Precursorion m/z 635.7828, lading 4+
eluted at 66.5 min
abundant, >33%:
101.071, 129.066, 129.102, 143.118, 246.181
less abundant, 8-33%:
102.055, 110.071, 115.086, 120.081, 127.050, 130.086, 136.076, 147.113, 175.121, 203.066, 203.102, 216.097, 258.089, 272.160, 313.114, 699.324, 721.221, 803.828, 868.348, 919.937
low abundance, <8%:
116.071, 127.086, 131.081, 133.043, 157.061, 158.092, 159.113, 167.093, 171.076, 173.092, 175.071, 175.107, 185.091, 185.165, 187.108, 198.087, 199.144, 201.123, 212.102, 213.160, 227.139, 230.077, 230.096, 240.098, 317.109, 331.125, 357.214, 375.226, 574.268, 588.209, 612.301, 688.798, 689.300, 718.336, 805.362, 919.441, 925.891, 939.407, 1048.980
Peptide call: GASDNPC[Carbamidomethyl]SEVYHGPH[Carbamidomethyl]ANSEVEVK, probability 25%
Labelled peaks: 101.071 [a2] | 102.055 [Imm-E] | 110.071 [Imm-H] | 129.066 [b2] | 129.102 [y1-H2O] | 130.086 [y1-NH3] | 133.043 [Imm-C(cam)] | 136.076 [Imm-Y] | 147.113 [y1] | 198.087 [b3-H2O] | 216.097 [b3] | 246.181 [y2] | 313.114 [b4-H2O] | 317.109 [SDN internal] | 331.125 [b4] | 357.214 [y3-H2O] | 375.226 [y3] | 612.301 [y11 2+] | 699.324 [y18 3+] | 919.937 [y16 2+] | 925.891 [b17 2+]

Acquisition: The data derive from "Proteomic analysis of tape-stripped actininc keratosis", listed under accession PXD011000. Material from Homo sapiens was analysed. Sample details: material: skin stratum corneum (tape strip); clinical group: normal skin. Peptides were generated by digestion with trypsin. Acquisition: HCD on Q Exactive.